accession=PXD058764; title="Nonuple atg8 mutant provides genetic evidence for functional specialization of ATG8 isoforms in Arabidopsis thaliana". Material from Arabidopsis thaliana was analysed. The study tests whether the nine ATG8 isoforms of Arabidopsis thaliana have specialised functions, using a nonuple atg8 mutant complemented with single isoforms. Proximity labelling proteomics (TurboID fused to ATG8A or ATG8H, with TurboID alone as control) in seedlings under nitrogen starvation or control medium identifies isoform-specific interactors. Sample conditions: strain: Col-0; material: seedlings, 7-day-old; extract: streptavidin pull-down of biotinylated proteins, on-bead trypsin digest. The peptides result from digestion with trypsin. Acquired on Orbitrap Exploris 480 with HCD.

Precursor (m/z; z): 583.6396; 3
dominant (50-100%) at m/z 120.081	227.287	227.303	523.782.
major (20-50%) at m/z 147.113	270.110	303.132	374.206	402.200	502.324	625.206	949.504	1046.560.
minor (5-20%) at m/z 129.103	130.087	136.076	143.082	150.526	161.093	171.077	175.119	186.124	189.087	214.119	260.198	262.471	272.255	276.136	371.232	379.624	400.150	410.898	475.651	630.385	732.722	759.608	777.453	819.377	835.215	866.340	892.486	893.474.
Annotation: immonium F 120.081, y_1-H2O 129.103, y_1-NH3 130.087, y_1 147.113, a_2 161.093, b_2-H2O 171.077, int NV-CO 186.124, b_2 189.087, int NV 214.119, y_2 260.198, int PGD 270.110, int FQ 276.136, b_3 303.132, y_3-H2O 371.232, a_4 374.206, b_4 402.200, y_4 502.324, y_9 2+ 523.782, y_5 630.385, y_6 777.453, y_7 892.486, y_8 949.504, y_9 1046.560
Top hit: STNVITSPGDFQLELK, 0.99
PTMs: none
Explained intensity: 59%
Cleavages seen: 11 of 15
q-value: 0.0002
Measured neutral mass: 1747.897 Da